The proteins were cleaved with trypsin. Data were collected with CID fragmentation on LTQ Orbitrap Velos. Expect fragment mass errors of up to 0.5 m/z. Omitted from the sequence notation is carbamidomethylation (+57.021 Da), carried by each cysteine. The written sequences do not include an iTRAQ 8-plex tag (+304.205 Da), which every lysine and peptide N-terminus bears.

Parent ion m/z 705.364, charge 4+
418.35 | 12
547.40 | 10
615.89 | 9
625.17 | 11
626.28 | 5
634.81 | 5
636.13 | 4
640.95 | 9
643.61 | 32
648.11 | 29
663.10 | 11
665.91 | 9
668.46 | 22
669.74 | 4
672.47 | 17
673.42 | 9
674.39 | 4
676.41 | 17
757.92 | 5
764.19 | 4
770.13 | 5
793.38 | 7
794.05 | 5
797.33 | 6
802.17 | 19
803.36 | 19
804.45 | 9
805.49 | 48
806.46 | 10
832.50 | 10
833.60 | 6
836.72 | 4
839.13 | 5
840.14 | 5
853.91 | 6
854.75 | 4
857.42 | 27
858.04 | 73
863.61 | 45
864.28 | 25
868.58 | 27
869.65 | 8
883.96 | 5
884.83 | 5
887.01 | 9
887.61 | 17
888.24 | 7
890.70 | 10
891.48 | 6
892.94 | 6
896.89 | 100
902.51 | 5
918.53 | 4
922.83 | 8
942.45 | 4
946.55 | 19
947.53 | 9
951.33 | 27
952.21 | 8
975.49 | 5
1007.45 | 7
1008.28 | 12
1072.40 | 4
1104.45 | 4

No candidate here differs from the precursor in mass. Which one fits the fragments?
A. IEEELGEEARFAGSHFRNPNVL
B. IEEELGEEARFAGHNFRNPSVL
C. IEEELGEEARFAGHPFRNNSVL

B

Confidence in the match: secure
Fragment assignments:
b1	418.35
b2	547.40
y6-NH3	668.46
b3	676.41
y13++	757.92
y14++	793.38
b4	805.49
b4 13C	806.46
y7	832.50
y7 13C	833.60
b12++	840.14
y15++	858.04
b20+++	863.61
b13++	868.58
b21+++	896.89
b5	918.53
y16++	922.83
y8	946.55
y8 13C	947.53
y17++	951.33
b6	975.49